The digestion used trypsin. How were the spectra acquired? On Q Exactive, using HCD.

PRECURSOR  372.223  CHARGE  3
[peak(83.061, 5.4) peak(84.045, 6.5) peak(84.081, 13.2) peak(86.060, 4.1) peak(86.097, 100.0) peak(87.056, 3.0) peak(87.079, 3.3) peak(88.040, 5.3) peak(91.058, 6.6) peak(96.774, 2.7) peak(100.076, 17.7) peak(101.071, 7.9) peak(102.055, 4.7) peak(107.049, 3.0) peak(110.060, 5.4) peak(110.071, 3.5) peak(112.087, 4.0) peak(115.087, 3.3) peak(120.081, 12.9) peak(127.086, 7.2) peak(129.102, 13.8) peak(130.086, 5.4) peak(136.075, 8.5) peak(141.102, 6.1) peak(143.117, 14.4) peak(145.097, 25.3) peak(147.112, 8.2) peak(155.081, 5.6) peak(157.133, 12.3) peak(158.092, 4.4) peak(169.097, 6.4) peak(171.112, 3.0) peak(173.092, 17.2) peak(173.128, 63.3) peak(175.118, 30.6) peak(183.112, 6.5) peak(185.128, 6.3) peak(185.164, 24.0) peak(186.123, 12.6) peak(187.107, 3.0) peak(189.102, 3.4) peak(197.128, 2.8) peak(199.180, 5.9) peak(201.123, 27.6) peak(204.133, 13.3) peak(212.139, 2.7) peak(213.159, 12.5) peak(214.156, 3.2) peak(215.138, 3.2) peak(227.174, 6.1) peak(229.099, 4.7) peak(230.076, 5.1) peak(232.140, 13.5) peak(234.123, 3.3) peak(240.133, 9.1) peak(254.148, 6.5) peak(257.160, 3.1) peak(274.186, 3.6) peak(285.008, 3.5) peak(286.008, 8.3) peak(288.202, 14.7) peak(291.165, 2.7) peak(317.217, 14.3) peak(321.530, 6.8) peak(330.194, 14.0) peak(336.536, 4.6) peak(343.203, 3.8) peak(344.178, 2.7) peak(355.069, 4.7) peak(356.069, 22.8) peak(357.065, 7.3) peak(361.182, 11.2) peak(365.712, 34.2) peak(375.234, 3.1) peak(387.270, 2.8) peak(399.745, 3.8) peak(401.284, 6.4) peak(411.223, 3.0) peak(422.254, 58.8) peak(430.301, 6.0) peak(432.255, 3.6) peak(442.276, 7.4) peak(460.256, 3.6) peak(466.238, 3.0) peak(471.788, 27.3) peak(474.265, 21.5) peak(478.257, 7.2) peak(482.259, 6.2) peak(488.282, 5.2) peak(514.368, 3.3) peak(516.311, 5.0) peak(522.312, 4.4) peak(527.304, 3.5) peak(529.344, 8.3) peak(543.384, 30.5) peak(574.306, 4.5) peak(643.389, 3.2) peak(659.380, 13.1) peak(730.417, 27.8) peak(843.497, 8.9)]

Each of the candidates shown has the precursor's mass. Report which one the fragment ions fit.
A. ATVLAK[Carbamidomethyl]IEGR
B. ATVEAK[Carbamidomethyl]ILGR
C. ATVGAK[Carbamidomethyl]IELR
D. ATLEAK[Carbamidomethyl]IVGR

Chosen: A (ATVLAK[Carbamidomethyl]IEGR). Count of matched b and y ions: 13 for A, 7 for B, 7 for C and 5 for D.

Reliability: 90%
Marked peaks: [(86.10, "imm(L/I)"), (422.25, "y7++"), (365.71, "y6++"), (175.12, "y1"), (730.42, "y6"), (471.79, "y8++"), (145.10, "a2"), (474.27, "y4"), (173.09, "b2"), (330.19, "y5++"), (232.14, "y2"), (659.38, "y5"), (361.18, "y3"), (843.50, "y7"), (254.15, "b3-H2O"), (84.05, "imm(E-H2O)"), (155.08, "b2-H2O"), (102.06, "imm(E)"), (158.09, "y1-NH3"), (522.31, "y9++"), (112.09, "imm(R-NH3)")]